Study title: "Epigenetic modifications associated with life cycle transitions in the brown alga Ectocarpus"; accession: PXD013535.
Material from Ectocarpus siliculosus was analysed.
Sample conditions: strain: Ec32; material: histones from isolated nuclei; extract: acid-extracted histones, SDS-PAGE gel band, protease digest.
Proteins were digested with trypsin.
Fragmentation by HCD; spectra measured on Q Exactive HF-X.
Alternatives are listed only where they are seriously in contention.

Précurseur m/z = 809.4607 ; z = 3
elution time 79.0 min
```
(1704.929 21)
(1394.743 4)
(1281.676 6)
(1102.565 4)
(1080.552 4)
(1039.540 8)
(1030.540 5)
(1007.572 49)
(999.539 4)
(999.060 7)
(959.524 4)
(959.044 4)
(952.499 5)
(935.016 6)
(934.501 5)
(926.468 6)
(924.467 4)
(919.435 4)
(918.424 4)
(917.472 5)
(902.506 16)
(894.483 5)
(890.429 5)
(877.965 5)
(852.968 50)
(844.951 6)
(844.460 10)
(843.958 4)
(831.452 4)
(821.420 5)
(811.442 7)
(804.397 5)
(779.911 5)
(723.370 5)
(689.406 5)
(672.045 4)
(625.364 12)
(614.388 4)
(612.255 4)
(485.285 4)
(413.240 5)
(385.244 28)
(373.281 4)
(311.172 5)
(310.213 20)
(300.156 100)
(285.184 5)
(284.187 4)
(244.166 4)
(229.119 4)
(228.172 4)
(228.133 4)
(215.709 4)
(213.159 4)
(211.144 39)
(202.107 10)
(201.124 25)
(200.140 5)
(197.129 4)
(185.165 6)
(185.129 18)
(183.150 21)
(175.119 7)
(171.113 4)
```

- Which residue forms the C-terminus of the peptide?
  Lysine, i.e. K.

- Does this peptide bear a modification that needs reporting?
  None to report.

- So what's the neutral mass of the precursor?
  First m/z − 1.00728, then × 3: 2425.360 Da.

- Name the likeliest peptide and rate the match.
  {"LADIPIVPVNLNKIDADHDLLK": "99%"}

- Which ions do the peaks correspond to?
  183.150 -> int. IP-CO, 185.129 -> b2, 185.165 -> int. IV-CO, 197.129 -> int. VP, 200.140 -> int. NL-CO, 201.124 -> int. DI-CO, 211.144 -> int. IP, 213.159 -> int. IV, 228.133 -> int. NL, 229.119 -> int. DI, 300.156 -> b3, 310.213 -> int. PIV, 311.172 -> int. PVN, 373.281 -> y3, 385.244 -> a4, 413.240 -> b4, 625.364 -> y5, 723.370 -> y6-NH3, 843.958 -> y15-H2O(2+), 844.460 -> y15-NH3(2+), 852.968 -> y15(2+), 902.506 -> y16(2+), 926.468 -> y8, 959.044 -> y17(2+), 999.060 -> y18-NH3(2+), 1007.572 -> y18(2+), 1039.540 -> y9, 1281.676 -> y11, 1704.929 -> y15

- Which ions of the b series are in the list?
  b2, b3 and b4.